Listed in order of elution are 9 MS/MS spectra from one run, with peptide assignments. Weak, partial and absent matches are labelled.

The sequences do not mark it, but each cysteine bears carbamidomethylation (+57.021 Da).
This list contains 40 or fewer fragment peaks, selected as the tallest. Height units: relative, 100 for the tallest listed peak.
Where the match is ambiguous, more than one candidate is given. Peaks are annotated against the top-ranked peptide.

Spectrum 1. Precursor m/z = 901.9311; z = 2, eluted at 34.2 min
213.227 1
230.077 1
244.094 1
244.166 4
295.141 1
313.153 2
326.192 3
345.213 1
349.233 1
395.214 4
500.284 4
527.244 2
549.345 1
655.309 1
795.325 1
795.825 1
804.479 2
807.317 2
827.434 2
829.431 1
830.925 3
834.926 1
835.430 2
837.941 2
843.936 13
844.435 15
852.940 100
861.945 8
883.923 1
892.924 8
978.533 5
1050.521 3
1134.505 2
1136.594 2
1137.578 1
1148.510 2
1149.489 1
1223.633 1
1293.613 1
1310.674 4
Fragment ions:
- y5, 549.345
- y10, 978.533
- y12 +GT, 1136.594
- y13 +S, 1223.633
- y14 +S, 1310.674
- b2 +R(+6.02)Y, 326.192
- b3-H3PO4, 395.214
- b7-H2O, 807.317
- precursor-H3PO4++, 852.940
- precursor-H2O++, 892.924
- PSSASP internal, 527.244
ID: R(+6.02)YS(+79.97)SSGTPSSASPALSR(+6.02) (prob. 0.80)
Measured neutral mass: 1801.848 Da

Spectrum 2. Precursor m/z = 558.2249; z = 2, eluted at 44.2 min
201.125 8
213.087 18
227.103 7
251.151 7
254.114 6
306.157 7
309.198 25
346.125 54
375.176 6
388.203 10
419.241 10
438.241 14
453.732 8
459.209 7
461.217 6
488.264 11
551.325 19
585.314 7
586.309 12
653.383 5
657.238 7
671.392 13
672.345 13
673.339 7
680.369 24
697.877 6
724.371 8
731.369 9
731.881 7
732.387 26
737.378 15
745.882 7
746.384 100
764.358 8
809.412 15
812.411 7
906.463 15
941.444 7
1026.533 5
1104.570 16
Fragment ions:
- y3 +PDD, 346.125
- y4 +L, 459.209
- y7 +PAH, 764.358
- b6, 657.238
- b3-H3PO4, 254.114
- b7-H3PO4, 672.345
ID: SPS(+79.97)PAHLPDD (prob. 0.50); alternatively S(+79.97)PSPAHLPDD (prob. 0.20)
Measured neutral mass: 1114.435 Da

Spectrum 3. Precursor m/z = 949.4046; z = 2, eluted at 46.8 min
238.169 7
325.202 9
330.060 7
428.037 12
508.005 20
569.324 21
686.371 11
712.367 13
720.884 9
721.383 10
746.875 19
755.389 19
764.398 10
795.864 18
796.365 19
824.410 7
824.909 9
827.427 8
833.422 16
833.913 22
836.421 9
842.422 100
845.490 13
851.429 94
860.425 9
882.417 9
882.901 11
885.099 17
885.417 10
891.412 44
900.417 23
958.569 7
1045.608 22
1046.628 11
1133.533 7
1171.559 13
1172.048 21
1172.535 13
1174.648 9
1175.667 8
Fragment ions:
- y2 +SK(+4.03), 238.169
- y3 +S, 325.202
- y5 +PF, 569.324
- y7 +NR(+6.02), 845.490
- y8 +L, 958.569
- y9 +S, 1045.608
- y10 +E, 1174.648
- y12-H3PO4++, 686.371
- precursor-H3PO4++, 900.417
ID: S(+79.97)SSSS(+79.97)QESLNR(+6.02)PFSSK(+4.03) (prob. 0.35); alternatively SSSS(+79.97)S(+79.97)QESLNR(+6.02)PFSSK(+4.03) (prob. 0.20); alternatively SS(+79.97)SSS(+79.97)QESLNR(+6.02)PFSSK(+4.03) (prob. 0.10); alternatively S(+79.97)SSS(+79.97)SQESLNR(+6.02)PFSSK(+4.03) (prob. 0.05)
Measured neutral mass: 1896.795 Da

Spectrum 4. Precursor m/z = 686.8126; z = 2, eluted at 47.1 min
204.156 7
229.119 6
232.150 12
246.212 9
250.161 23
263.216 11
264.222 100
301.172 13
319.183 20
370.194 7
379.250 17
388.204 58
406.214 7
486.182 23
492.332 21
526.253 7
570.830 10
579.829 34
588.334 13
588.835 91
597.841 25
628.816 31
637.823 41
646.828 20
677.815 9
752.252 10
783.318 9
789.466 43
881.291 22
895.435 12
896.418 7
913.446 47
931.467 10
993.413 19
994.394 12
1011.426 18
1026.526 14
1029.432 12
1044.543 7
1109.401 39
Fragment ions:
- y2 +LK(+4.03), 264.222
- y3 +D, 379.250
- y4 +L, 492.332
- y7 +PAE, 789.466
- b6, 752.252
- b7 +E, 881.291
- b9 +LD, 1109.401
- y2-H2O, 246.212
- b2-H3PO4, 232.150
- b3-H3PO4, 319.183
- b4-H3PO4, 486.182
- b7-H3PO4, 783.318
- b9-H3PO4, 1011.426
- precursor-H3PO4++, 637.823
- LD internal, 229.119
- PAELD internal, 526.253
ID: R(+6.02)S(+79.97)SS(+79.97)PAELDLK(+4.03) (prob. 0.70); alternatively R(+6.02)SS(+79.97)S(+79.97)PAELDLK(+4.03) (prob. 0.30)
Protein's organism: Homo sapiens
Measured neutral mass: 1371.611 Da

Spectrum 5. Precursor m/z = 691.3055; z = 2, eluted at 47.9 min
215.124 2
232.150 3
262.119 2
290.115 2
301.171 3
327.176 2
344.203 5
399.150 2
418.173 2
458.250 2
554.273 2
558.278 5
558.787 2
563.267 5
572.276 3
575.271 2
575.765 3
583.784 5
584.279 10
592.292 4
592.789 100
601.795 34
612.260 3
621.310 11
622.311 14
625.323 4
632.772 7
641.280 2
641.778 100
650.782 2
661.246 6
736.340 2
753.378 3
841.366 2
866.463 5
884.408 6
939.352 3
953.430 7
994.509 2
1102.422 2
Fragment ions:
- y4, 554.273
- y5 +A, 625.323
- y6 +Q, 753.378
- y7 +L, 866.463
- y8 +Q, 994.509
- y6-NH3, 736.340
- b3-H3PO4, 290.115
- b4-H3PO4, 418.173
- b8-NH3, 939.352
ID: GS(+79.97)YQLQAQMNR(+6.02) (prob. 0.85)
Monoisotopic mass: 1380.5953 Da
Matched intensity: 7%
Bond coverage: 5 of 10
Protein's organism: Homo sapiens
Measured neutral mass: 1380.596 Da
Order not shown by the fragments: G1-Y3, Q8-R11

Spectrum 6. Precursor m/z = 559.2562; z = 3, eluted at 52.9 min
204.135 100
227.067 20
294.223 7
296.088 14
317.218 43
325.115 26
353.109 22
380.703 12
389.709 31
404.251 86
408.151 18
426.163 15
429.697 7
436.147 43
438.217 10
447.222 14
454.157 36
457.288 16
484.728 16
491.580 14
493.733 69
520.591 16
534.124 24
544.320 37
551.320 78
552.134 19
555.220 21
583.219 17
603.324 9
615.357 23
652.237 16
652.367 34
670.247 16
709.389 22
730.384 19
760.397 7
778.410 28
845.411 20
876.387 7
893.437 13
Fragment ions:
- y2 +LR(+6.02), 294.223
- y3 +Y, 457.288
- y4 +S, 544.320
- y5 +A, 615.357
- y6 +D, 730.384
- y7 +D, 845.411
- y10++ +LDK(+4.03), 603.324
ID: S(+79.97)TSDLDK(+4.03)DDASYLR(+6.02) (prob. 0.35); alternatively STS(+79.97)DLDK(+4.03)DDASYLR(+6.02) (prob. 0.30); alternatively ST(+79.97)SDLDK(+4.03)DDASYLR(+6.02) (prob. 0.20)
Protein's organism: Homo sapiens
Measured neutral mass: 1674.747 Da

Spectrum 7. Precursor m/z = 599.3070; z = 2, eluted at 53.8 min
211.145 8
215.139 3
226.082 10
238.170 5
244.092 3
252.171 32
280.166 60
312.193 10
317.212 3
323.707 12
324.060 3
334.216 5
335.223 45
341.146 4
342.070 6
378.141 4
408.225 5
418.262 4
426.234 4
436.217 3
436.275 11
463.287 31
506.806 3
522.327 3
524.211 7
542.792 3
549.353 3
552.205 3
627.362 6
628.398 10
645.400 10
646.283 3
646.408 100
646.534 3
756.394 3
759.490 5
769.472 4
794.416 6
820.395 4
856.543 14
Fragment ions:
- y2 +SK(+4.03), 238.170
- y3 +P, 335.223
- y4 +T, 436.275
- y5 +L, 549.353
- y6 +P, 646.408
- y6++, 323.707
- y7 +I, 759.490
- y8 +P, 856.543
- b3 +SSS(+79.97), 342.070
- b5 +PI, 552.205
- y3-H2O, 317.212
- y4-H2O, 418.262
- y6-H2O, 628.398
- y9-H3PO4++, 463.287
- y10-H3PO4++, 506.806
- b3-H3PO4, 244.092
- b3-H2O, 324.060
- b4-H3PO4, 341.146
- a5, 524.211
- PI internal, 211.145
- LT internal, 215.139
- PLT internal, 312.193
- S(+79.97)PI internal, 378.141
- PIPLT internal, 522.327
ID: SSS(+79.97)PIPLTPSK(+4.03) (prob. 0.98)
Monoisotopic mass: 1196.5992 Da
Matched intensity: 65%
Bond coverage: 7 of 10
Protein's organism: Homo sapiens
Measured neutral mass: 1196.599 Da
Order not shown by the fragments: S1-S3, S10-K11

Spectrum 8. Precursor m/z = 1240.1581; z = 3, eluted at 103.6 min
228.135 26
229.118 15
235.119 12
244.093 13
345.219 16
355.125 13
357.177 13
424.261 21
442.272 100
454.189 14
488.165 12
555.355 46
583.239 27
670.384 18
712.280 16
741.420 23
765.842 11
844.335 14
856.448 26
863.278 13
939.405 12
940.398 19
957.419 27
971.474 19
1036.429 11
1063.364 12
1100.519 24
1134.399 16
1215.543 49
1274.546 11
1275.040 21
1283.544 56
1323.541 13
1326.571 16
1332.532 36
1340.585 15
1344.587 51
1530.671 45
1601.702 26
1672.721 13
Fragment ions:
- y3 +HGK(+4.03), 345.219
- y4 +P, 442.272
- y5 +L, 555.355
- y6 +D, 670.384
- y7 +A, 741.420
- y8 +D, 856.448
- y9 +D, 971.474
- y10 +E, 1100.519
- y11 +D, 1215.543
- y12 +E, 1344.587
- y13 +W, 1530.671
- y13++, 765.842
- y14 +A, 1601.702
- b3 +GAV, 228.135
- b4 +E, 357.177
- b8, 844.335
- b9 +L, 957.419
- y4-H2O, 424.261
- y12-H2O, 1326.571
- y24-H3PO4++, 1332.532
- b5-NH3, 454.189
- b6-NH3, 583.239
- b7-NH3, 712.280
- b9-H2O, 939.405
- b9-NH3, 940.398
- VE internal, 229.118
- PH internal, 235.119
- EN internal, 244.093
- NEED internal, 488.165
ID: GAVENEEDLPELS(+79.97)DS(+79.97)GDEAAWEDEDDADLPHGK(+4.03) (prob. 0.99)
Monoisotopic mass: 3717.4342 Da
Matched intensity: 79%
Bond coverage: 16 of 32
Protein's organism: Homo sapiens
Measured neutral mass: 3717.452 Da
Order not shown by the fragments: G1-V3, N5-D8, P10-A19, H31-K33

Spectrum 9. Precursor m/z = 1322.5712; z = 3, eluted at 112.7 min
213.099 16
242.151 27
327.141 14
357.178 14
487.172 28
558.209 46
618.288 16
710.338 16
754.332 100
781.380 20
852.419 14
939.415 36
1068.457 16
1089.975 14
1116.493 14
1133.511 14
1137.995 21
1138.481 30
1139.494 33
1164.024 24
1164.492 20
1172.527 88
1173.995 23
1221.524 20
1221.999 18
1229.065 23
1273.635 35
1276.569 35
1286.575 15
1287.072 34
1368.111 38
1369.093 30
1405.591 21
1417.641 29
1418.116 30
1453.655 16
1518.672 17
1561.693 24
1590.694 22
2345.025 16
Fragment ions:
- y2 +GH, 213.099
- y3 +N, 327.141
- y4 +C, 487.172
- y5 +A, 558.209
- y7 +PV, 754.332
- y9 +GQ, 939.415
- y10 +E, 1068.457
- y11 +A, 1139.494
- y13 +EH, 1405.591
- y14 +L, 1518.672
- y22++, 1221.524
- b2 +LQ, 242.151
- b3 +D, 357.178
- b5 +NF, 618.288
- b10, 1133.511
- y22-H3PO4++, 1172.527
- y23-H3PO4++, 1229.065
- y24-H3PO4++, 1286.575
- y25-H3PO4++, 1368.111
- y26-H3PO4++, 1417.641
- b10-NH3, 1116.493
- y24-H3PO4++ isotope, 1287.072
ID: LQDNFETDAVYDLPSSS(+79.97)EDQLLEHAEGQPVACNGH (prob. 0.35); alternatively LQDNFETDAVYDLPSS(+79.97)SEDQLLEHAEGQPVACNGH (prob. 0.35); alternatively LQDNFETDAVYDLPS(+79.97)SSEDQLLEHAEGQPVACNGH (prob. 0.30)
Protein's organism: Homo sapiens
Measured neutral mass: 3964.692 Da

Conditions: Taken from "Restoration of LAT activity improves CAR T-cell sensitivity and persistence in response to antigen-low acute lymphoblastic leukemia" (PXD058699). The sample was obtained from Homo sapiens. Peptides were generated by digestion with trypsin. Recorded with HCD fragmentation (instrument: Q Exactive HF-X).